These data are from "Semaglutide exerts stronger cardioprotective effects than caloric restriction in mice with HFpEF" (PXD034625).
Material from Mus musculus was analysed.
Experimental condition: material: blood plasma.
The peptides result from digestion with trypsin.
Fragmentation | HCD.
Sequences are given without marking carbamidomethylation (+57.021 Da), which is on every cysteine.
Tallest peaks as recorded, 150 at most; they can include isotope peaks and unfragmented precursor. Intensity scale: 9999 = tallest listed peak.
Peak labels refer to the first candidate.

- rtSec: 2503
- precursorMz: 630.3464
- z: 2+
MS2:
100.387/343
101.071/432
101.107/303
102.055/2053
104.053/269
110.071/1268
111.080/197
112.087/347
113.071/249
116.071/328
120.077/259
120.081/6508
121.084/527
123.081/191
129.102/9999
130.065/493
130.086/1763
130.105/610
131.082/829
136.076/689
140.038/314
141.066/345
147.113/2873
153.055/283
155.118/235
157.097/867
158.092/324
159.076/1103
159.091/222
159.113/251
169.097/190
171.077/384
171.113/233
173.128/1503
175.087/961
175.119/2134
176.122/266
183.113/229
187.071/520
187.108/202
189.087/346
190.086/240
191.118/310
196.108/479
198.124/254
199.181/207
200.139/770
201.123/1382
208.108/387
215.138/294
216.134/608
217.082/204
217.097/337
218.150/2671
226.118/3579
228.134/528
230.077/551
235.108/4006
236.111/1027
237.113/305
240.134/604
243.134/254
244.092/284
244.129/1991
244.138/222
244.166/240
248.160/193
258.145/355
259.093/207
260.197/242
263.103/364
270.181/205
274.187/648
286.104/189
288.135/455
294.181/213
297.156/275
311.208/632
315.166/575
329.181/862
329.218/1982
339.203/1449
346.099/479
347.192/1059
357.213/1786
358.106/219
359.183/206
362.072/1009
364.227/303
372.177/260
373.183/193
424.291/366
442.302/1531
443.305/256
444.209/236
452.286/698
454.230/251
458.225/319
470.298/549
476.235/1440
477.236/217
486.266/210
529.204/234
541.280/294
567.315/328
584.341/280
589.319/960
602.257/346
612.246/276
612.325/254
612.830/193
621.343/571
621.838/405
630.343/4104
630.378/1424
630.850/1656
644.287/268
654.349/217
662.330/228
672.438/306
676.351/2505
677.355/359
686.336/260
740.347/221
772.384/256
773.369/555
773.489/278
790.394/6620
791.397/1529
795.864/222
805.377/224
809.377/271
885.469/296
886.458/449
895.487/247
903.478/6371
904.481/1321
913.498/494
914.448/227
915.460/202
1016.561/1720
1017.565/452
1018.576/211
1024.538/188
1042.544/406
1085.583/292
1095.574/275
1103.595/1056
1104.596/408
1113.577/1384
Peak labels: y1 +K 147.113; y2 +A 218.150; y3 +E 347.192; y4 +E 476.235; y5 +L 589.319; y6 +S 676.351; y7 +N 790.394; y8 +L 903.478; y9 +L 1016.561; y10 +S 1103.595; b1 +(fo)-K 157.097; b2 +S 244.129; b3 +L 357.213; b4 +L 470.298; b5 +N 584.341; b8 +SLE 913.498; b9 +E 1042.544; b10 +A 1113.577; y1-NH3 130.086; y2-H2O 200.139; y2-NH3 201.123; y3-H2O 329.181; y4-H2O 458.225; y7-H2O 772.384; y7-NH3 773.369; y8-H2O 885.469; y8-NH3 886.458; y10-H2O 1085.583; b2-H2O 226.118; b3-H2O 339.203; b4-H2O 452.286; b5-NH3 567.315; b6-NH3 654.349; b8-H2O 895.487; b9-H2O 1024.538; b10-H2O 1095.574; a1 129.102; a2 216.134; a3 329.218; a4 442.302; prec-H2O^2 621.343; prec^2 630.343; LE-CO internal 215.138; LN internal 228.134; LE internal 243.134; EE internal 259.093; LNS-H2O internal 297.156; LNS internal 315.166; LEE internal 372.177; NSLE internal 444.209; imm. K 101.107; imm. E 102.055; a1 iso1 130.105; a4 iso1 443.305; y4 iso1 477.236; prec^2 iso1 630.850; y6 iso1 677.355; y7 iso1 791.397; y8 iso1 904.481; y9 iso1 1017.565; y9 iso2 1018.576; y10 iso1 1104.596
Proposed peptides:
* (fo)-KSLLNSLEEAK (0.85)
Mods: formylation on the N-terminus; Precursor mass error: +1.1 ppm; Bond coverage: 10 of 10; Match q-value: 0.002; Protein match: Clusterin (Clu, Q06890); Protein positions: 67-77; Species: Mus musculus; Neutral mass: 1258.678 Da